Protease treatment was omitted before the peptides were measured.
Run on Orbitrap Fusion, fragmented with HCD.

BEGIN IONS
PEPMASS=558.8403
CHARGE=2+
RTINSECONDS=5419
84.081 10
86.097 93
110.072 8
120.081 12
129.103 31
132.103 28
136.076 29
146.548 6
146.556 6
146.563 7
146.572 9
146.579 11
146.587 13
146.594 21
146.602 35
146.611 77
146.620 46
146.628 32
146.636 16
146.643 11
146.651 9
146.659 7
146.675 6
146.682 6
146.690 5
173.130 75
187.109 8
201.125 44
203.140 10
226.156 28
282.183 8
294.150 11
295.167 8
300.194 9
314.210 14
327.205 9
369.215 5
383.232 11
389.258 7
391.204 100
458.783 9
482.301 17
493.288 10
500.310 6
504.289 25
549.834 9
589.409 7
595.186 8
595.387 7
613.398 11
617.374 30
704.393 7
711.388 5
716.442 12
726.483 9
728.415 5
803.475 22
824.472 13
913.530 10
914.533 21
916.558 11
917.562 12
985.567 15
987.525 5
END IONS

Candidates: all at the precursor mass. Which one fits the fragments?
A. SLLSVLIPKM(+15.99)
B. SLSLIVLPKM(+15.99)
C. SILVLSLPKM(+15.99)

It's A: SLLSVLIPKM(+15.99). Matches (b and y ions) = 13 for A, 9 for B and 11 for C.

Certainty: confident, 99%
What each peak is: 84.081 is K-NH3 immonium; 86.097 is L/I immonium; 173.130 is a2; 187.109 is internal-SV; 201.125 is b2; 226.156 is internal-PK; 282.183 is internal-LSV-H2O; 294.150 is y2; 300.194 is internal-LSV; 314.210 is b3; 327.205 is y3-CH4SO; 383.232 is b4-H2O; 391.204 is y3; 458.783 is y8(2+); 482.301 is b5-H2O; 500.310 is b5; 504.289 is y4; 549.834 is parent-H2O(2+); 595.387 is b6-H2O; 613.398 is b6; 617.374 is y5; 716.442 is y6; 726.483 is b7; 803.475 is y7; 916.558 is y8; 917.562 is y8 M+1